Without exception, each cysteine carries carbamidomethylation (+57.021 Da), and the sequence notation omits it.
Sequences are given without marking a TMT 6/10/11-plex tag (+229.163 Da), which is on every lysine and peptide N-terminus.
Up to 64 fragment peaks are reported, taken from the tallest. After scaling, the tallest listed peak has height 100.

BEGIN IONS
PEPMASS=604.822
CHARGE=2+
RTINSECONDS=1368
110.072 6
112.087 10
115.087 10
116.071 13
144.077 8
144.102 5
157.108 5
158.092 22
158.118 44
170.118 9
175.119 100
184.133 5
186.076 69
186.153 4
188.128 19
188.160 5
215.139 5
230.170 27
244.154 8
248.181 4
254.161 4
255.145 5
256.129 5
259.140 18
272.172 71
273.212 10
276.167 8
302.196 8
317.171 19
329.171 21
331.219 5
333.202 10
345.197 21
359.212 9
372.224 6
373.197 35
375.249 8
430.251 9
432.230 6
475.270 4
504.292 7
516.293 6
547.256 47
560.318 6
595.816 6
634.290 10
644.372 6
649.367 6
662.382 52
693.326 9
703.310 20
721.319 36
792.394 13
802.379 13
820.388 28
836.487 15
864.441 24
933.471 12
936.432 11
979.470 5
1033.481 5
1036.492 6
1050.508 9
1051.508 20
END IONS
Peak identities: 175.119 y1 +R; 276.167 y2 +T; 662.382 y6; 864.441 y8 +SD; 345.197 b1 +D; 432.230 b2 +S; 547.256 b3 +D; 634.290 b4 +S; 721.319 b5 +S; 820.388 b6 +V; 933.471 b7 +L; 157.108 y1-18; 158.092 y1-17; 259.140 y2-17; 372.224 y3-17; 644.372 y6-18; 703.310 b5-18; 802.379 b6-18; 693.326 a5; 792.394 a6; 595.816 prec-18^2+; 215.139 LT internal; 112.087 Imm-R-17; 230.170 tag ion
ID: DSDSSVLTR
Certainty: secure
Next best: none found
Mods: only the fixed ones
Chemical formula: C46[13C]4H86N13[15N]O20
Explained intensity: 49%
Bond coverage: 8 of 8
Species: Mus musculus
Measured neutral mass: 1207.629 Da
Residues the ladder does not order: none

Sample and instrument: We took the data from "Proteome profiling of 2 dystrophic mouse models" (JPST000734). The sample analysed here came from Mus musculus. Peptides were produced with trypsin as the protease. The peptide ions were fragmented by HCD; the mass spectrometer was Q Exactive.